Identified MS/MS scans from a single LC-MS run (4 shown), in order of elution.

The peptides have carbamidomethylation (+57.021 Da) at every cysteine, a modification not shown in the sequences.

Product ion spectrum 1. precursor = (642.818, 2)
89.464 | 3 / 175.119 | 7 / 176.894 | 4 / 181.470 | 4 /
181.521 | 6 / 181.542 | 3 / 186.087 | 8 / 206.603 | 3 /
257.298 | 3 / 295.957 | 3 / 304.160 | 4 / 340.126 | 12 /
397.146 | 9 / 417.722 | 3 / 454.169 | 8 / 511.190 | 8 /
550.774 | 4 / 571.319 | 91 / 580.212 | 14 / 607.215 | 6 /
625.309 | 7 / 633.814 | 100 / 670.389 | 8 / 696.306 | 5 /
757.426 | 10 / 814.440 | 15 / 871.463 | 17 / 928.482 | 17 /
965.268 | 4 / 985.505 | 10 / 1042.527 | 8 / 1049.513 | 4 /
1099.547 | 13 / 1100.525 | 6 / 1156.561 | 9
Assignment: QGGGGGGGSVPGIER 0.99
Share of listed intensity explained: 82% | Cleavages seen: 12 of 14 | Observed mass: 1283.621 Da
Fragment ions:
175.119,y_1
304.160,y_2
571.319,y_5
670.389,y_6
757.426,y_7
814.440,y_8
871.463,y_9
928.482,y_10
985.505,y_11
1042.527,y_12
1099.547,y_13
1156.561,y_14
186.087,b_2
340.126,b_5-NH3
397.146,b_6-NH3
454.169,b_7-NH3
511.190,b_8-NH3
696.306,b_10-H2O
633.814,precursor-H2O++

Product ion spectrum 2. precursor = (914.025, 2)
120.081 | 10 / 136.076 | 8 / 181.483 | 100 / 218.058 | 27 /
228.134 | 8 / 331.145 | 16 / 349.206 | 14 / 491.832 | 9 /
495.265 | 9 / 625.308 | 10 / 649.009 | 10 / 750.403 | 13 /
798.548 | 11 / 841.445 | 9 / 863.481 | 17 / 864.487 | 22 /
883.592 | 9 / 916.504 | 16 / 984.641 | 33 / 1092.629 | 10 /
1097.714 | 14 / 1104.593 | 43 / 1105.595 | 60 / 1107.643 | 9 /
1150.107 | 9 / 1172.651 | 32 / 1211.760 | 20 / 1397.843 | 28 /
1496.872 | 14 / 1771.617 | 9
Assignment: GCIVDANLSVLNLVIVK 0.90
Share of listed intensity explained: 25% | Cleavages seen: 7 of 16 | Observed mass: 1826.035 Da
Fragment ions:
798.548,y_7
984.641,y_9
1097.714,y_10
1211.760,y_11
1397.843,y_13
218.058,b_2
331.145,b_3

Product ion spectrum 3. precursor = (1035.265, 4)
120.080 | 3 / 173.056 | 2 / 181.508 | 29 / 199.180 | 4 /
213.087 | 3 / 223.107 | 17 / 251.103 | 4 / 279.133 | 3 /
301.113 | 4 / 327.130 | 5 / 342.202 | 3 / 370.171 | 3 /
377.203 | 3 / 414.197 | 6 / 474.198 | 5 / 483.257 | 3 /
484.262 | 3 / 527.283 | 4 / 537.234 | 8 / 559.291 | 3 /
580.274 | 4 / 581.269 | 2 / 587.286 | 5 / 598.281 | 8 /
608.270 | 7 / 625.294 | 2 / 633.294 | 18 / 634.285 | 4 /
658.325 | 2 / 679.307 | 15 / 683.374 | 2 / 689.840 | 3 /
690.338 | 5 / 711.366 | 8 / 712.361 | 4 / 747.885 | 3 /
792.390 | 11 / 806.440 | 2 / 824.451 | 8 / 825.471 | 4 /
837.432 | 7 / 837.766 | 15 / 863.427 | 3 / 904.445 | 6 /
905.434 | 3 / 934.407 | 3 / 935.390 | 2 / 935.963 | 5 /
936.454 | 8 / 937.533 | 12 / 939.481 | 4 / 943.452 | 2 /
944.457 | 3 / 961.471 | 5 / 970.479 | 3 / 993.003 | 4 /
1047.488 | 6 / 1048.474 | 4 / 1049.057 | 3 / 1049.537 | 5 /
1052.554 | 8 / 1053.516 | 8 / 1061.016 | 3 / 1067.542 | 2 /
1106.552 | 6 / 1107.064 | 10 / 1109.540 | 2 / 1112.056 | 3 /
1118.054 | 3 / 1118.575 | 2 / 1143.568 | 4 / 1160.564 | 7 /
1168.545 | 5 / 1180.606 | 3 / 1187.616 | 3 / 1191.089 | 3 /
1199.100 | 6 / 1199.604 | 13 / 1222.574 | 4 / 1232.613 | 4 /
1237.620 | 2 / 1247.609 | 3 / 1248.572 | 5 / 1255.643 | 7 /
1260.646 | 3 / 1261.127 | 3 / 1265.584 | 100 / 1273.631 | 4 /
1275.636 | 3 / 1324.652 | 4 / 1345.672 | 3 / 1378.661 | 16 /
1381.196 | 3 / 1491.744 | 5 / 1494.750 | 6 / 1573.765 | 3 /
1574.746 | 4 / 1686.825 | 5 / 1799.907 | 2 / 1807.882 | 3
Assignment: SYPGSQLDILIDQGKDDQFLLDGQLLPDNFIAACTEK 0.90
Share of listed intensity explained: 49% | Cleavages seen: 14 of 36 | Observed mass: 4137.031 Da
Fragment ions:
377.203,y_3
537.234,y_4
608.270,y_5
679.307,y_6
792.390,y_7
1053.516,y_9
1168.545,y_10
1265.584,y_11
633.294,y_11++
1378.661,y_12
689.840,y_12++
1491.744,y_13
251.103,b_2
961.471,b_9
1187.616,b_11
1061.016,b_19++
1248.572,y_11-NH3
944.457,y_17-NH3++
1345.672,y_24-H2O++
474.198,b_5-H2O
943.452,b_9-H2O
223.107,a_2
173.056,internal DG
213.087,internal PD
301.113,internal DQG
327.130,internal PDN
342.202,internal LDI
370.171,internal PGSQ
414.197,internal IDQG
483.257,internal PGSQL
587.286,internal PDNFI
598.281,internal PGSQLD
120.080,F immonium
690.338,y_12++ iso1

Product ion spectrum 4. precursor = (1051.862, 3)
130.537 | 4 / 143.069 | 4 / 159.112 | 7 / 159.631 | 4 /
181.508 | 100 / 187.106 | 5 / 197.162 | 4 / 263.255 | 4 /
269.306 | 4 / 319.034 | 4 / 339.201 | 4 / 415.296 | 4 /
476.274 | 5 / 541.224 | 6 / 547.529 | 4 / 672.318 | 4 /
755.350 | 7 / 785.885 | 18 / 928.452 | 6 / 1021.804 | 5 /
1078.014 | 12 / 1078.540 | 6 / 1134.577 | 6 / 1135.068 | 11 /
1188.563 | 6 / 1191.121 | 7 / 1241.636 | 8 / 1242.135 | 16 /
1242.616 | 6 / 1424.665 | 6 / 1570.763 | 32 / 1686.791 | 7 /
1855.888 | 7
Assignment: SVEDAGITIIGELGLDPGLDHMLAMETIDK 0.90
Share of listed intensity explained: 49% | Cleavages seen: 9 of 29 | Observed mass: 3152.564 Da
Fragment ions:
476.274,y_4
1188.563,y_10
1570.763,y_14
785.885,y_14++
1855.888,y_17
928.452,y_17++
1078.014,y_20++
1134.577,y_21++
1191.121,y_22++
1241.636,y_23++
187.106,b_2
672.318,b_7
541.224,b_6-H2O
755.350,b_8-H2O
159.112,a_2
1135.068,y_21++ iso1
1242.135,y_23++ iso1

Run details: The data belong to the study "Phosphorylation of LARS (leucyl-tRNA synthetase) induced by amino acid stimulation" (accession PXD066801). Sample: Homo sapiens. Peptides were produced with trypsin as the protease. MS used: Orbitrap Eclipse.